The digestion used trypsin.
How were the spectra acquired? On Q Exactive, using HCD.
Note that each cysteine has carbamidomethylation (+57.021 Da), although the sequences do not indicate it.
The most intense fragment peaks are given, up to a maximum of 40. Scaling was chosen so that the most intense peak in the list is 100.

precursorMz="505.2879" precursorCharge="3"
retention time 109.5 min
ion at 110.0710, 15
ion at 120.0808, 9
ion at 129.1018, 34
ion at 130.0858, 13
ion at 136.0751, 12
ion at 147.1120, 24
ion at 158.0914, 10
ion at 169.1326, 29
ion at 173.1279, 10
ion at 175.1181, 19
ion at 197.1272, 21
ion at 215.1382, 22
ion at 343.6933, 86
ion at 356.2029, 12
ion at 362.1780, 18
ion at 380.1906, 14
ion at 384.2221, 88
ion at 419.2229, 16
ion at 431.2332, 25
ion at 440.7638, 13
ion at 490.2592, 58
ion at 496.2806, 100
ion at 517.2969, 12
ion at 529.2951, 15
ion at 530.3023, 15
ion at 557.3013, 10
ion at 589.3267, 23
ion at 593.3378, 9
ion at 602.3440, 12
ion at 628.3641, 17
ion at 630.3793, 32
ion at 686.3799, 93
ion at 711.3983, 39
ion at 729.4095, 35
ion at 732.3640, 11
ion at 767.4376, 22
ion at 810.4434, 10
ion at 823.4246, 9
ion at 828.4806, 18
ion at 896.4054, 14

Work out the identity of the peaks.
y1+ +K 147.1120
y5+ 419.2229
y6+ +A 490.2592
y7+ +V 589.3267
y8+ +P 686.3799
y8++ 343.6933
b5+ 529.2951
b6+ +V 628.3641
b7+ +T 729.4095
b8+ +V 828.4806
y1-H2O+ 129.1018
y1-NH3+ 130.0858
y9-H2O+ 767.4376
y9-H2O++ 384.2221
b7-H2O+ 711.3983
b7-H2O++ 356.2029
internal-VP-CO 169.1326
internal-VP 197.1272

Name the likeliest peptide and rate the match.
1. KSLEAVTVPVAGGASK (99%)

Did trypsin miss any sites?
1 missed: after K1.